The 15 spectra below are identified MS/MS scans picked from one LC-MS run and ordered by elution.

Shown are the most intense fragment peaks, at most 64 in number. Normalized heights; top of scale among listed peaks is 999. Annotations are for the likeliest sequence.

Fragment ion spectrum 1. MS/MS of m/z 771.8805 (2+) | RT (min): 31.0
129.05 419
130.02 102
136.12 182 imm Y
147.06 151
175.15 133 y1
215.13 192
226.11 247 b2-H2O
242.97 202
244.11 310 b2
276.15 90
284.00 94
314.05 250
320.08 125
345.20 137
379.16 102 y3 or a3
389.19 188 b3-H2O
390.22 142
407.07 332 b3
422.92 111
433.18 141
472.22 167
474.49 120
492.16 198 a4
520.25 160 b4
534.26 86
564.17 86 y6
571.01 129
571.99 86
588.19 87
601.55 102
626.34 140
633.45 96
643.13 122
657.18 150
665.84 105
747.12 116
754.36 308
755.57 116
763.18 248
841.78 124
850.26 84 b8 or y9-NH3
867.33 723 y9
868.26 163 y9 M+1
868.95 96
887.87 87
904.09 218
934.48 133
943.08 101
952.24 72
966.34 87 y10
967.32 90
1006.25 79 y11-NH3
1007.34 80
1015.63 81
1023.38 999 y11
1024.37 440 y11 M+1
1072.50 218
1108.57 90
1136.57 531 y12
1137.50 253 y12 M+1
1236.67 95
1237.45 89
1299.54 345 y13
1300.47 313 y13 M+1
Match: DKYIGVSSEGAGGFR [very strong, 99%]
Bond coverage: 7 of 14
Neutral mass: 1541.746 Da
Residues whose order the peaks leave open: D1-K2, S7-E9, G10-F14

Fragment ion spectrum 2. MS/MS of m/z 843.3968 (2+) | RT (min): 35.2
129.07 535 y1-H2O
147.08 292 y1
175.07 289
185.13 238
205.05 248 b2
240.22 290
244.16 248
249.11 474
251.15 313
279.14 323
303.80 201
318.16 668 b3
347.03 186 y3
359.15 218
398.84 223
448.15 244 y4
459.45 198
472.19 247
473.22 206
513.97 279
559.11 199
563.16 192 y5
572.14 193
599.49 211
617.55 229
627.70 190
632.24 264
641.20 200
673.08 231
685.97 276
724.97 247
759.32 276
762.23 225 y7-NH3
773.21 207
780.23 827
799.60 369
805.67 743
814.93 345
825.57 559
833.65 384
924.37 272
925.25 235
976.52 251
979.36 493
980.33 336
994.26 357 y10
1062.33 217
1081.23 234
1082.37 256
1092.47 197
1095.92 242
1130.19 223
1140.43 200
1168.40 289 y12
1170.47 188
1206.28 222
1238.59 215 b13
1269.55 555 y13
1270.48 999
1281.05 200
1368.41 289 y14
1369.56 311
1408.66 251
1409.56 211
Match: FGIVTSSASGTDDTEAK [very strong, 99%]
Bond coverage: 9 of 16
Protein's organism: Xenopus laevis
Neutral mass: 1684.779 Da
Residues whose order the peaks leave open: F1-G2, A8-D12, E15-A16

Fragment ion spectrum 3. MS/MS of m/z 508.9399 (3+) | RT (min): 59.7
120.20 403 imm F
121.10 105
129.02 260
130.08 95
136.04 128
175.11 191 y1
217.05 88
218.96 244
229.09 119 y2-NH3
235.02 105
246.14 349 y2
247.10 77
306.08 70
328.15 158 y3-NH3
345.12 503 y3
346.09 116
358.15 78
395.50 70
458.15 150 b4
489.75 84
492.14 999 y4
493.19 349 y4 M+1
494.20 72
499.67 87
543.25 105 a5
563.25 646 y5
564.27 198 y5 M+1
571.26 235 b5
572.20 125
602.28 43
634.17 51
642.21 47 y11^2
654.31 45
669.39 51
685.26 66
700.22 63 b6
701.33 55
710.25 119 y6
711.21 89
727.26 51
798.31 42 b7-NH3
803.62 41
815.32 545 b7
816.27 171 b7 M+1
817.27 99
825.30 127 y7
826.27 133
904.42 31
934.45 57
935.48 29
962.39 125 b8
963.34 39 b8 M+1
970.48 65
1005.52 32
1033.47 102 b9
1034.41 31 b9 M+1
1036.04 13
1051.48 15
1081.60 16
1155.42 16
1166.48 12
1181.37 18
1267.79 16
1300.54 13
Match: KISEIEDFAFVAR [very strong, 99%]
Bond coverage: 10 of 12
Neutral mass: 1523.798 Da
Residues whose order the peaks leave open: K1-I2, S3-E4

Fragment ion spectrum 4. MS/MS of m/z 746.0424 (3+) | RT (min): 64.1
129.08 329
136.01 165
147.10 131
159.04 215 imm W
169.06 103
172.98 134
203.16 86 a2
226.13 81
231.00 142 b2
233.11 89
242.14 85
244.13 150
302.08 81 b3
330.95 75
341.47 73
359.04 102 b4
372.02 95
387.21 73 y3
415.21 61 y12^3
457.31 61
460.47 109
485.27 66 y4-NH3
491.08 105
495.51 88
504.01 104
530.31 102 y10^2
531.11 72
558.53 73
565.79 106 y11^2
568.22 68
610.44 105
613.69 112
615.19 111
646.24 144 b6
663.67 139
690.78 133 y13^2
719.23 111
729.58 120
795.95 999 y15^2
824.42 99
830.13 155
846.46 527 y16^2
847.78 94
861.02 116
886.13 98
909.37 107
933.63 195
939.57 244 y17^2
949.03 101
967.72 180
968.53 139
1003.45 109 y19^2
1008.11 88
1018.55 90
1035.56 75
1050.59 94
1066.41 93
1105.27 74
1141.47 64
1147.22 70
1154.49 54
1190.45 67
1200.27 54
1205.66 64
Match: DDAGWTPLHIAASAGRDDIVR [very strong, 99%]
Bond coverage: 10 of 20
Neutral mass: 2235.105 Da
Residues whose order the peaks leave open: P7-L8, A12-D18, I19-R21

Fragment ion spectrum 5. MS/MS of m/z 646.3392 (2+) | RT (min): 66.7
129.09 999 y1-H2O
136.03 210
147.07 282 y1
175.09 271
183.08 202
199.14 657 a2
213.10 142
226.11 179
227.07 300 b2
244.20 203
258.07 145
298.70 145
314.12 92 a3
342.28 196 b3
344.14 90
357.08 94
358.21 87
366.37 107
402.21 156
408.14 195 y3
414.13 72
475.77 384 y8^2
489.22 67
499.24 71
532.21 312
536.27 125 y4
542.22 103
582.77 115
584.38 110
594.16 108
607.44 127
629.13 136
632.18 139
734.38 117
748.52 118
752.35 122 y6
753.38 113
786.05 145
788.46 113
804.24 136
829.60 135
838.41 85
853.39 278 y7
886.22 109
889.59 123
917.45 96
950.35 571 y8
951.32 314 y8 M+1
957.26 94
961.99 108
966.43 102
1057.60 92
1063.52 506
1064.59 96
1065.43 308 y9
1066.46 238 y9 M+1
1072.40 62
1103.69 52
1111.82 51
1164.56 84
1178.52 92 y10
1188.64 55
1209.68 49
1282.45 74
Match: ILDPTCLQNFK [very strong, 99%]
Bond coverage: 8 of 10
Neutral mass: 1290.664 Da
Residues whose order the peaks leave open: C6-L7, N9-F10

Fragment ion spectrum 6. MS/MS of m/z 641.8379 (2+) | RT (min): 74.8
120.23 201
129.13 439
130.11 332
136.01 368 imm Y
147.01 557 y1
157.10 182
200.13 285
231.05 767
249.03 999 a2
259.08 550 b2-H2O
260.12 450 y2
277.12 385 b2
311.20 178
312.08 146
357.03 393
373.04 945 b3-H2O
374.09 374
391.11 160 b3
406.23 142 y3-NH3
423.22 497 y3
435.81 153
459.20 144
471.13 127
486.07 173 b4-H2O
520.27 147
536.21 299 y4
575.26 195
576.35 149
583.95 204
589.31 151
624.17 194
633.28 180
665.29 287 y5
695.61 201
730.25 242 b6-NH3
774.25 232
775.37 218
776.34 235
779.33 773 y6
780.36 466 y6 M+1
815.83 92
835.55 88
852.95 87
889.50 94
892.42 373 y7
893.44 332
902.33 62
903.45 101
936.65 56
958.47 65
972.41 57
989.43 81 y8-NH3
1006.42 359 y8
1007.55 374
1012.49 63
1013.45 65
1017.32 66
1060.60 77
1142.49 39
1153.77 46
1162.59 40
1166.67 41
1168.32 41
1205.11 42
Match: EFNLNELYLK [very strong, 99%]
Bond coverage: 8 of 9
Neutral mass: 1281.661 Da
Residues whose order the peaks leave open: E1-F2

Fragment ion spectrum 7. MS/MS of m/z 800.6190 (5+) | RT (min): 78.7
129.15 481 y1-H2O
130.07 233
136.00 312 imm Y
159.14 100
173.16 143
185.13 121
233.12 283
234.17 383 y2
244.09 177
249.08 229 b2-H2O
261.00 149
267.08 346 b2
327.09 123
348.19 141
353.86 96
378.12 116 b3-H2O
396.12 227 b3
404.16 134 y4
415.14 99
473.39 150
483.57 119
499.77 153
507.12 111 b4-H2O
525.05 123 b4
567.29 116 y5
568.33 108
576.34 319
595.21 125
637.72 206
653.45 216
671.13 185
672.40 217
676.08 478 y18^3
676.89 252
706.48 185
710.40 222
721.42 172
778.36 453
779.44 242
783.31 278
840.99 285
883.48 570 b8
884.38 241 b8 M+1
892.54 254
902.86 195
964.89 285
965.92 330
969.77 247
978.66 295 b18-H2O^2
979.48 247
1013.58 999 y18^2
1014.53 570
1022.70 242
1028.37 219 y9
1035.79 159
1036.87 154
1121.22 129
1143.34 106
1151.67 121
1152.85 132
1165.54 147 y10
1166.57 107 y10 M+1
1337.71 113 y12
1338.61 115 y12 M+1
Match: EHEESVTATVPRLPADKIPYSLDLTAHFQSVYGISK [strong, 90%]
Bond coverage: 11 of 35
Protein's organism: Xenopus laevis
Neutral mass: 3998.059 Da
Residues whose order the peaks leave open: E1-H2, S5-A8, T9-I18, P19-L24, T25-A26, F28-V31, G33-I34, S35-K36

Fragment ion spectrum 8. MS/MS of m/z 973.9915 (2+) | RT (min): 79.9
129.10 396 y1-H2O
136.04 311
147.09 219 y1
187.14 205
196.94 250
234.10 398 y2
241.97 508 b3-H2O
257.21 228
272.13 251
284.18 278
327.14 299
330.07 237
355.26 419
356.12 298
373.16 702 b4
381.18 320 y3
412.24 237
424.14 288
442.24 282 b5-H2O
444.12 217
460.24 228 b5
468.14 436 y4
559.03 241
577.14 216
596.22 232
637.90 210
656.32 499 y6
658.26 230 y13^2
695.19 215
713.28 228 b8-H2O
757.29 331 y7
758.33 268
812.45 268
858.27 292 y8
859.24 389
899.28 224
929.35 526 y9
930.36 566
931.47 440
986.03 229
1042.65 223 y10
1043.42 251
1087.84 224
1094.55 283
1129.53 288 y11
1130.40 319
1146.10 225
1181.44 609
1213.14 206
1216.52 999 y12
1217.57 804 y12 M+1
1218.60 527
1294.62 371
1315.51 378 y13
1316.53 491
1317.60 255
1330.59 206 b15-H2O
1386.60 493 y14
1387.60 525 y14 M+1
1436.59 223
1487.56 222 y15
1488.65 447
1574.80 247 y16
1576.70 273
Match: ASTLSTAVSSLATTGMSFSK [very strong, 99%]
Bond coverage: 15 of 19
Neutral mass: 1945.968 Da
Residues whose order the peaks leave open: A1-L4, G15-M16

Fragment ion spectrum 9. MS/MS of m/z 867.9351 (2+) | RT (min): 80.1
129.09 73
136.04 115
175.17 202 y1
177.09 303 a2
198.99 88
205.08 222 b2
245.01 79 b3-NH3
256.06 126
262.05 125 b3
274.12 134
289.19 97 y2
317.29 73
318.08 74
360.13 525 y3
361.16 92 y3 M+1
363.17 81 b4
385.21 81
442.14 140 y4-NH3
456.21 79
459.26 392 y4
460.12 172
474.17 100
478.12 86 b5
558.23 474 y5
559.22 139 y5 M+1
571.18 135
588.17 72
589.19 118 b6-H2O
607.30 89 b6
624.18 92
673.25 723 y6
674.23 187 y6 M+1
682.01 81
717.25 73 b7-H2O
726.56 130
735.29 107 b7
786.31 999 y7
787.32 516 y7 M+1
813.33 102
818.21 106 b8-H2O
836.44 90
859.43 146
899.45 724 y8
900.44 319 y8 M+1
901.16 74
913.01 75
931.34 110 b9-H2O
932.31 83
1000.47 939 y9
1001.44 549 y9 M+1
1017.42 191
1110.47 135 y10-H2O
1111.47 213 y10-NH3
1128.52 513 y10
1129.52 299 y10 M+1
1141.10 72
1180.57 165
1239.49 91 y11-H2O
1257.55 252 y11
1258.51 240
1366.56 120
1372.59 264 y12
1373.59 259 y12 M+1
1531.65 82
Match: GFGTDEQTIIDVVANR [very strong, 99%]
Bond coverage: 14 of 15
Protein's organism: Xenopus laevis
Neutral mass: 1733.856 Da
Residues whose order the peaks leave open: G1-F2

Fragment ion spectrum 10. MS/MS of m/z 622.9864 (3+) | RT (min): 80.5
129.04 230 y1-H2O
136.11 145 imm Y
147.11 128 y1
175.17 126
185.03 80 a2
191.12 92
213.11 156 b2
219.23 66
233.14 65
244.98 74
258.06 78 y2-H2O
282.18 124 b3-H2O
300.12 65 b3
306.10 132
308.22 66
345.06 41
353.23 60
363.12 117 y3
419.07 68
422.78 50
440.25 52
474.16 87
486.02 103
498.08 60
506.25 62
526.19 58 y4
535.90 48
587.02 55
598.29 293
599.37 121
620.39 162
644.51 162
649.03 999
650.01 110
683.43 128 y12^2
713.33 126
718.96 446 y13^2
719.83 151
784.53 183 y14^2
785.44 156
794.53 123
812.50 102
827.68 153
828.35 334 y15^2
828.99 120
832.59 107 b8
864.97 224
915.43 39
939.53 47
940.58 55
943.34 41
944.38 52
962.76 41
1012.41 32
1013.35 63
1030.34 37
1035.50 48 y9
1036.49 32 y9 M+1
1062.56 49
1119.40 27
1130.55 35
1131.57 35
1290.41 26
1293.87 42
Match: [Acetyl]-AVSMACARPLISVYSEK [very strong, 99%]
Bond coverage: 8 of 16
Neutral mass: 1865.937 Da
Residues whose order the peaks leave open: A1-V2, C6-R8, P9-V13, S15-E16

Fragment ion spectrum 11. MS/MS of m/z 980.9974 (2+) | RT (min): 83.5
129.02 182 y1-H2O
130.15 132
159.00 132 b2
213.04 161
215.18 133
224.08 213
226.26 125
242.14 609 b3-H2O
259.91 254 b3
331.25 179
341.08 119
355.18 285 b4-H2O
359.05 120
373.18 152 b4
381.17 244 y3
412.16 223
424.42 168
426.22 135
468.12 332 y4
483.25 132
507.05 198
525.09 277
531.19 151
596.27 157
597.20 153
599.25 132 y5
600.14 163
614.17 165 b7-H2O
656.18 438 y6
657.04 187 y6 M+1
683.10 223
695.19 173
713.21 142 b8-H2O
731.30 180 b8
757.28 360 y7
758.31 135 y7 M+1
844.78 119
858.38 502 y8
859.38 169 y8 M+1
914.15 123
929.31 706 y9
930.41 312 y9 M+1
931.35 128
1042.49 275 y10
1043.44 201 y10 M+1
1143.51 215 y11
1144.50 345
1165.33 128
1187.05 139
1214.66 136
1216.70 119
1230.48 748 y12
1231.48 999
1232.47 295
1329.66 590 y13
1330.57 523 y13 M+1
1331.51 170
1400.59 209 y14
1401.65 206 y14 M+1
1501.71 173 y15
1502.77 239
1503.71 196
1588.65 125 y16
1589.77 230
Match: ASTLSTAVSTLATTGMSFSK [very strong, 99%]
Bond coverage: 16 of 19
Neutral mass: 1959.980 Da
Residues whose order the peaks leave open: A1-S2, F18-K20

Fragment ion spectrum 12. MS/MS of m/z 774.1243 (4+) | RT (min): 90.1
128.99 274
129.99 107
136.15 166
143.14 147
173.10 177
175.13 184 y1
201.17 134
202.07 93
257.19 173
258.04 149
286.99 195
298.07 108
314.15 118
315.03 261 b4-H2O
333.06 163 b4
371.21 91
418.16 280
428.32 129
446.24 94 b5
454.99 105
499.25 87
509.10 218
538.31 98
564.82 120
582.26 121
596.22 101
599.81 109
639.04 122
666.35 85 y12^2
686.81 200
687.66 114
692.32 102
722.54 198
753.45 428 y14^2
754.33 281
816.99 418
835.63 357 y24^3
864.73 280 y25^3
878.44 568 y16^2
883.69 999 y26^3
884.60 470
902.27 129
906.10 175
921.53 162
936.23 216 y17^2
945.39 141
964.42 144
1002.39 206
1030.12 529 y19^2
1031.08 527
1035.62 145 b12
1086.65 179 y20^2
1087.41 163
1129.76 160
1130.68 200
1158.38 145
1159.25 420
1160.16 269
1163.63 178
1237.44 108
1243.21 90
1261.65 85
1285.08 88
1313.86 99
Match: MGSGIGSGMGSLGMDHISSSIDRIVASSLDR [strong, 90%]
Bond coverage: 11 of 30
Neutral mass: 3092.468 Da
Residues whose order the peaks leave open: M1-G4, G8-S11, G13-M14, H16-I17, S20-D30

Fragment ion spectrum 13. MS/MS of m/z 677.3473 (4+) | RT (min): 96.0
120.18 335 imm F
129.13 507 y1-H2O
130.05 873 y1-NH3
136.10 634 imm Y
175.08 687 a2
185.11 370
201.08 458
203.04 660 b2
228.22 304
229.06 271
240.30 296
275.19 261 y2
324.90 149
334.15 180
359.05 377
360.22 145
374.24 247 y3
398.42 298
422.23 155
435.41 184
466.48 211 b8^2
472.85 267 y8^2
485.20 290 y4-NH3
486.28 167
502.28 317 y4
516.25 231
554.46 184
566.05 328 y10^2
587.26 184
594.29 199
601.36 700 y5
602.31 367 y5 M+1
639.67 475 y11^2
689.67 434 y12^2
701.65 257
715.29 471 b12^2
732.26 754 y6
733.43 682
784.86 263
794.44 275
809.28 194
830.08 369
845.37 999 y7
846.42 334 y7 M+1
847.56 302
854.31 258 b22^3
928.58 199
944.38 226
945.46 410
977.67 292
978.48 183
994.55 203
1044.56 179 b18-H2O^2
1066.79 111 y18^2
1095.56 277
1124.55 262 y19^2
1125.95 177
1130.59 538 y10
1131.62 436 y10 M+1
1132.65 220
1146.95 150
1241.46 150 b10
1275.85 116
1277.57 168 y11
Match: TTEQDLKDYFSTFGEVIMVQVKK [very strong, 99%]
Bond coverage: 16 of 22
Neutral mass: 2705.360 Da
Residues whose order the peaks leave open: E3-Q4, L6-D8, Y9-F10, G14-E15

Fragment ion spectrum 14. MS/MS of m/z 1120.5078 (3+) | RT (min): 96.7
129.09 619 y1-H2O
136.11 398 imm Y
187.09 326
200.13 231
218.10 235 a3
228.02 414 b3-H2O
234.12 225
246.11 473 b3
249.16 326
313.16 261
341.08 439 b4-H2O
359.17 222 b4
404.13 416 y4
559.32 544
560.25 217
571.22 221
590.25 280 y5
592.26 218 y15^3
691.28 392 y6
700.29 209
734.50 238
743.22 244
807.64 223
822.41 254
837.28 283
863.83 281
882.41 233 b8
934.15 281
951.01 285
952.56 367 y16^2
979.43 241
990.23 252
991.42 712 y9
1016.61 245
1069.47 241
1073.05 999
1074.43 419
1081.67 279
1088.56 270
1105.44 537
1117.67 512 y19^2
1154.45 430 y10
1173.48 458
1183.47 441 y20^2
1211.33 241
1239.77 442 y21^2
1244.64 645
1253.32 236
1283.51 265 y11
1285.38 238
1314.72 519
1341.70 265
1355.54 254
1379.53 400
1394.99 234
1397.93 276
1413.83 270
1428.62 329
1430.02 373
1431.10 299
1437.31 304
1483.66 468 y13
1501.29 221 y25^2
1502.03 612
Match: SGTIFDNFLMTNDEKYAEEYGNETWGVTK [very strong, 99%]
Bond coverage: 14 of 28
Neutral mass: 3358.502 Da
Residues whose order the peaks leave open: S1-T3, F5-F8, T11-D13, K15-Y16, A17-E18, G21-E23, G26-K29

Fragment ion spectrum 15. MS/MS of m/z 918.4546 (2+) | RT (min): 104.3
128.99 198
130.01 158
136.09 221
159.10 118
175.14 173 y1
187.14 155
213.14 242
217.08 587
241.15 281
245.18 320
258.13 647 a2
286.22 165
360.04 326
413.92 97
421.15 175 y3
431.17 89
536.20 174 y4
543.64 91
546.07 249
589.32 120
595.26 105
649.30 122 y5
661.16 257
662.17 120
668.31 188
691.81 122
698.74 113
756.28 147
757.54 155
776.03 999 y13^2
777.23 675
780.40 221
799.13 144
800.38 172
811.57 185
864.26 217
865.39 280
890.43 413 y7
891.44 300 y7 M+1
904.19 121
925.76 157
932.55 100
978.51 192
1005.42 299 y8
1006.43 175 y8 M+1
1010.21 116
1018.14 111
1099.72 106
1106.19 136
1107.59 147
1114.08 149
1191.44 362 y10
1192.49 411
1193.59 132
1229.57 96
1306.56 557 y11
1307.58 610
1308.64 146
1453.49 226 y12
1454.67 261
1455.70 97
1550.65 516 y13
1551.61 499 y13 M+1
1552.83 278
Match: WVPFDGEDIQLDFVR [very strong, 99%]
Bond coverage: 10 of 14
Protein's organism: Xenopus laevis
Neutral mass: 1834.895 Da
Residues whose order the peaks leave open: W1-V2, G6-E7, I9-Q10, F13-V14

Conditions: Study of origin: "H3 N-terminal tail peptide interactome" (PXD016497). organism=Xenopus laevis. Sample conditions: material: egg extract; extract: biotinylated H3.3 N-terminal tail peptide pull-down, streptavidin beads. The peptides result from digestion with trypsin. Spectra were acquired by HCD fragmentation; the instrument was Orbitrap Fusion. MS2 resolution: low (0.5 m/z tolerance).